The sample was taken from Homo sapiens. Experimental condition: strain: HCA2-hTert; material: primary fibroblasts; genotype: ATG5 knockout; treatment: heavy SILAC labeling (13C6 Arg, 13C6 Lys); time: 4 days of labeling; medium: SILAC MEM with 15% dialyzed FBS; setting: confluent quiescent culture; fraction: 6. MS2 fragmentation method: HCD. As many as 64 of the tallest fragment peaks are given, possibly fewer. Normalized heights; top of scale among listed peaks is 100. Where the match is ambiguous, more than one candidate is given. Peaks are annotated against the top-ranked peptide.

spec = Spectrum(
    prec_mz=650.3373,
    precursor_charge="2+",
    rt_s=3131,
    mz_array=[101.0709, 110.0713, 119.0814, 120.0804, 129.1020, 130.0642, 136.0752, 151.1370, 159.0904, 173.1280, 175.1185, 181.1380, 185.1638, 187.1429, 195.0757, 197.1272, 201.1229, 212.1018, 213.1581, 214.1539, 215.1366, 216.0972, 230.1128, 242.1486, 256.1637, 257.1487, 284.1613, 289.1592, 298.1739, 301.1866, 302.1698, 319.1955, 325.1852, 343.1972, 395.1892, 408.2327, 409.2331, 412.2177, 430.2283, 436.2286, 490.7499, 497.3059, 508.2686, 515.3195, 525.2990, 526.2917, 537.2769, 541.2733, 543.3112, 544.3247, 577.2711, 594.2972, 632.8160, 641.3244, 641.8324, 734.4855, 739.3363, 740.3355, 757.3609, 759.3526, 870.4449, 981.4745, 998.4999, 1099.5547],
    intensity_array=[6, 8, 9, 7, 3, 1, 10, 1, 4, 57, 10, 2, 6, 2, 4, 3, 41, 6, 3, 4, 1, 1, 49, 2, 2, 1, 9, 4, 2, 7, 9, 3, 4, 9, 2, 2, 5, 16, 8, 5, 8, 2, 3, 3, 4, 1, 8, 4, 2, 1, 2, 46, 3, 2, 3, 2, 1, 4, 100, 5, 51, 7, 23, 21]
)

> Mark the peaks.
y1+ +R: 175.1185
y2+ +N: 289.1592
y3+ +F: 436.2286
y4+ +T: 537.2769
y5+ +G: 594.2972
y6+ +Y: 757.3609
y7+ +I: 870.4449
y8+ +Q: 998.4999
y9+ +T: 1099.5547
b2+ +SL: 201.1229
b3+ +T: 302.1698
b4+ +Q: 430.2283
b5+ +I: 543.3112
y5-NH3+: 577.2711
y6-NH3+: 740.3355
y8-NH3+: 981.4745
y8-H2O++: 490.7499
y9-H2O++: 541.2733
b3-H2O+: 284.1613
b4-H2O+: 412.2177
b5-H2O+: 525.2990
a2+: 173.1280
a5+: 515.3195
parent-H2O++: 641.3244
int. LT-CO: 187.1429
int. LT-H2O: 197.1272
int. TQ-H2O: 212.1018
int. QI-CO: 214.1539
int. LT: 215.1366
int. TQ: 230.1128
int. QI: 242.1486
int. LTQ-H2O: 325.1852
int. LTQ: 343.1972
imm(Q): 101.0709
imm(F): 120.0804
imm(Y): 136.0752

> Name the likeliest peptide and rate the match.
SLTQIYGTFNR [firm]

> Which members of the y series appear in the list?
y1, y2, y3, y4, y5, y6, y7, y8 and y9.